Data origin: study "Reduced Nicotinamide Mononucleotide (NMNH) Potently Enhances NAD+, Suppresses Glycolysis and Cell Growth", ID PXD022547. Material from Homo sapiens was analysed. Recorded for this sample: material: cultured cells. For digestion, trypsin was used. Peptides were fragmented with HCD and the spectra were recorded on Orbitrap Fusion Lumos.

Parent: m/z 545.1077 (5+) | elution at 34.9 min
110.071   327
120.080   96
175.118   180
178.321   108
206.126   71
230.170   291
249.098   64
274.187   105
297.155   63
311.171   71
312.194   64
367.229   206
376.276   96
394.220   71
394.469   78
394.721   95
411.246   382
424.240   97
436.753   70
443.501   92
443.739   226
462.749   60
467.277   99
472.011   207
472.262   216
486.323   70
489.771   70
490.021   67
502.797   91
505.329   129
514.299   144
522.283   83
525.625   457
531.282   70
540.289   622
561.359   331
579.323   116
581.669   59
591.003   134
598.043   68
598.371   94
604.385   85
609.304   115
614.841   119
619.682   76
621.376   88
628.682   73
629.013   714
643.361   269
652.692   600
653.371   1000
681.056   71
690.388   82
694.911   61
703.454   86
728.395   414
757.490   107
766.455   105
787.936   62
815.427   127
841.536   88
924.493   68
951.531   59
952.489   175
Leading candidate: (tmt)-HFVDSHHQK(tmt)PVNAIIEHVR (prob. 99%)
PTMs: a TMT 6/10/11-plex tag on the N-terminus and a TMT 6/10/11-plex tag on K9; Chemical formula: C117[13C]8H195N35[15N]2O31; Theoretical neutral mass: 2720.5029 Da; Explained intensity: 64%; Protein: Staphylococcal nuclease domain-containing protein 1 (SND1, Q7KZF4); Protein's organism: Homo sapiens; Measured neutral mass: 2720.502 Da
Fragment ions: imm. H (110.071); imm. F (120.080); y(1) (175.118); y(3)(2+) (206.126); cleaved tag (230.170); y(2) (274.187); internal PVN (311.171); b(1) (367.229); y(3)-NH3 (394.220); y(3) (411.246); internal QK(tmt) (486.323); b(2) (514.299); y(4)-H2O (522.283); b(9)(3+) (525.625); y(4) (540.289); b(11)(3+) (591.003); b(8)(2+) (609.304); b(12)(3+) (629.013); b(13)(3+) (652.692); y(5) (653.371); b(14)(3+) (690.388); b(4) (728.395); y(6) (766.455); b(9)(2+) (787.936); b(5) (815.427); a(6) (924.493); y(8) (951.531); b(6) (952.489)